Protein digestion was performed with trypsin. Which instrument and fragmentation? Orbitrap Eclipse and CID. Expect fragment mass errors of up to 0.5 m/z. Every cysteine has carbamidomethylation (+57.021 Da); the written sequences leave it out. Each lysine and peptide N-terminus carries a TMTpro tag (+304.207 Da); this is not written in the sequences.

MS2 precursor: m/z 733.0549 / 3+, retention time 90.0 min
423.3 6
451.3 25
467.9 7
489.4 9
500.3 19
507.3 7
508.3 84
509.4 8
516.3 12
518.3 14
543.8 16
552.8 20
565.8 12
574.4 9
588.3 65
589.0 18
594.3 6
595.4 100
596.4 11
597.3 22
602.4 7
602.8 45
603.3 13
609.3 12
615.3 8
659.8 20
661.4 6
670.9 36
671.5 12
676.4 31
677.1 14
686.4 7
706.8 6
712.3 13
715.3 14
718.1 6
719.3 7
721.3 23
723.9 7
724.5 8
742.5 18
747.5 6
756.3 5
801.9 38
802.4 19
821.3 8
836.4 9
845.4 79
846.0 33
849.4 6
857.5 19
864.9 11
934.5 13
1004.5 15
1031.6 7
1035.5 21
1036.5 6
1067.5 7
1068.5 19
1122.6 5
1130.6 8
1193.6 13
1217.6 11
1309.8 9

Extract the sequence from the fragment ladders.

Precursor neutral mass is 2196.143 Da (m/z 733.0549, charge state 3+).

y series (read from the C-terminus; start 19.018, water plus a proton):
y1 451.3: +432.3 = K(+304.21)
y2 508.3: +57.0 = G
y3 595.4: +87.1 = S
y4 742.5: +147.1 = F
y5 857.5: +115.0 = D
y6 1004.5: +147.0 = F
What remains between the final y ion and the whole peptide (MH+)? 1192.7 = a stretch of undetermined residues

b ions, from the N-terminus, starting at a proton (1.007):
b2 489.4: +488.4 = a gap that may be A + L/I, or P + S, after taking off the terminal +304.21 (this step gives no order)
b? 821.3: +331.9 = a stretch of undetermined residues
b? 934.5: +113.2 = L/I
b? 1035.5: +101.0 = T
b? 1122.6: +87.1 = S
b? 1193.6: +71.0 = A

Together the steps give [488.4 Da][331.9 Da]LTSAFDFSGK, with each open stretch written as its mass. I and L are not distinguished.

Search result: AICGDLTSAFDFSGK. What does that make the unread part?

488.4 Da is [+304.2071]-AI, whose residues add up to 488.328.
331.9 Da is C[+57.0215]GD, whose residues add up to 332.079.
Peptide mass: 2196.138 Da (calculated).

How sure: very strong, 99%
Ions assigned: y1 = 451.3, y2 = 508.3, y3 = 595.4, y4 = 742.5, y5 = 857.5, y6 = 1004.5, b2 = 489.4, b5 = 821.3, b6 = 934.5, b7 = 1035.5, b7++ = 518.3, b8 = 1122.6, b9 = 1193.6, b9++ = 597.3, b10++ = 670.9, b12++ = 801.9, b13++ = 845.4, y4-H2O = 724.5, b8-H2O++ = 552.8, b9-H2O++ = 588.3, b11-H2O++ = 719.3, b13-H2O++ = 836.4, y2 M+1 = 509.4, y3 M+1 = 596.4, b7 M+1 = 1036.5